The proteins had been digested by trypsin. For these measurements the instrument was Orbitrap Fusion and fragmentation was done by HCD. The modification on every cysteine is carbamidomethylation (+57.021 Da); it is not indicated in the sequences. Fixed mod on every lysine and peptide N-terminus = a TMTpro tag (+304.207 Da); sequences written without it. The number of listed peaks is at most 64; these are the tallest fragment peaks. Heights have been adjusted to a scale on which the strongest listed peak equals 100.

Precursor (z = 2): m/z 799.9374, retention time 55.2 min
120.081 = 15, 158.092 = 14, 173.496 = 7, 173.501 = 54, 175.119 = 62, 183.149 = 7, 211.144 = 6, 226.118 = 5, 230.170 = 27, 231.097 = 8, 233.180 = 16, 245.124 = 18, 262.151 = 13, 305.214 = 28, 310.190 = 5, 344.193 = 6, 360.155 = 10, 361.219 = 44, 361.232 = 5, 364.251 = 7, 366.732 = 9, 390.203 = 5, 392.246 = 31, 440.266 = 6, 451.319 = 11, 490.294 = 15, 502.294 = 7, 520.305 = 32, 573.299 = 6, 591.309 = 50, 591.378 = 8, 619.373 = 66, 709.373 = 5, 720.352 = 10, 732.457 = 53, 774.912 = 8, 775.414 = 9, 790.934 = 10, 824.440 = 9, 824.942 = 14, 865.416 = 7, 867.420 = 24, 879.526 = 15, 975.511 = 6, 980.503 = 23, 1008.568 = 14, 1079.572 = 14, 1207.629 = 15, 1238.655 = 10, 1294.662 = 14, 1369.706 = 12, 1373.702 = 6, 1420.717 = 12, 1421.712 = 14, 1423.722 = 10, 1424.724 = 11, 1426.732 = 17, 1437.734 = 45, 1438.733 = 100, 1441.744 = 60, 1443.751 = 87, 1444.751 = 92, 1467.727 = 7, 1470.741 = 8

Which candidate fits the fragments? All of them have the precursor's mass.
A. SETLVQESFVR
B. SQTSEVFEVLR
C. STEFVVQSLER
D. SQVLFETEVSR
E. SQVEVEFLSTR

D, that is, SQVLFETEVSR.

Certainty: 0.99
Interpreted peaks:
619.373: b3+
175.119: y1+
732.457: b4+
591.309: y5+
361.219: y3+
520.305: b2+
392.246: b1+
305.214: intact tag
867.420: y7+
980.503: y8+
245.124: y2-NH3+
120.081: imm F
1207.629: y10+
879.526: b5+
1008.568: b6+
1079.572: y9+
158.092: y1-NH3+
262.151: y2+
790.934: prec-H2O++
720.352: y6+
1238.655: b8+
231.097: internal ET
591.378: a3+
364.251: a1+
502.294: b2-H2O+
573.299: y5-H2O+
344.193: y3-NH3+
390.203: internal LFE